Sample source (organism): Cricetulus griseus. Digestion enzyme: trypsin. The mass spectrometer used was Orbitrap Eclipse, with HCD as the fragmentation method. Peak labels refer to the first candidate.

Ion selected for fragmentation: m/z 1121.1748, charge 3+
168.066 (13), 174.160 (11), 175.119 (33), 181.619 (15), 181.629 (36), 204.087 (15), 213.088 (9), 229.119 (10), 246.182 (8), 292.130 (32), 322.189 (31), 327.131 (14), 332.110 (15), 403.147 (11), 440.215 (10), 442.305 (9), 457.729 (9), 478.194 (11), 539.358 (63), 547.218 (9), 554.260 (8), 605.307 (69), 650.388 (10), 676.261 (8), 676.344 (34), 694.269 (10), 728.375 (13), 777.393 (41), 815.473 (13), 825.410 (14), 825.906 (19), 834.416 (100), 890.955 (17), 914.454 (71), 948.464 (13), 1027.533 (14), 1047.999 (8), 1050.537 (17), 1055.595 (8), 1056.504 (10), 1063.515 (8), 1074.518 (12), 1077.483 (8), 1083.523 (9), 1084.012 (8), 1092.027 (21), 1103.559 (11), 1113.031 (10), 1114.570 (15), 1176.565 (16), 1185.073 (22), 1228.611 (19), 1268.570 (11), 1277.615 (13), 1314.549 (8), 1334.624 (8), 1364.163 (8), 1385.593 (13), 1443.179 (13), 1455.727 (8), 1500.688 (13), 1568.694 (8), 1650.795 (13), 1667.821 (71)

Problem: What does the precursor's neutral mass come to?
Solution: 3360.503 Da, from (m/z − 1.00728) × 3.

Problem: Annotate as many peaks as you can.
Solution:
mz,ion
175.119,y1
322.189,y2
605.307,y5
676.344,y6
777.393,y7
914.454,y8
457.729,y8++
1027.533,y9
1114.570,y10
1228.611,y11
1455.727,y13
728.375,y13++
1667.821,y15
834.416,y15++
890.955,y16++
948.464,y17++
1056.504,y19++
1092.027,y20++
1185.073,y21++
1277.615,y23++
1334.624,y24++
292.130,b3
478.194,b5
694.269,b7
1650.795,y15-NH3
825.410,y15-H2O++
825.906,y15-NH3++
1047.999,y19-NH3++
1083.523,y20-NH3++
1176.565,y21-NH3++
547.218,b6-H2O
676.261,b7-H2O
213.088,int PD
229.119,int DI
327.131,int PDN
332.110,int DSE
403.147,int ADSE
440.215,int IPDN
554.260,int PDNLN

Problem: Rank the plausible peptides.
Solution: AGYADSENGQWATDDIPDNLNSIHTAPGEFR, probability 0.99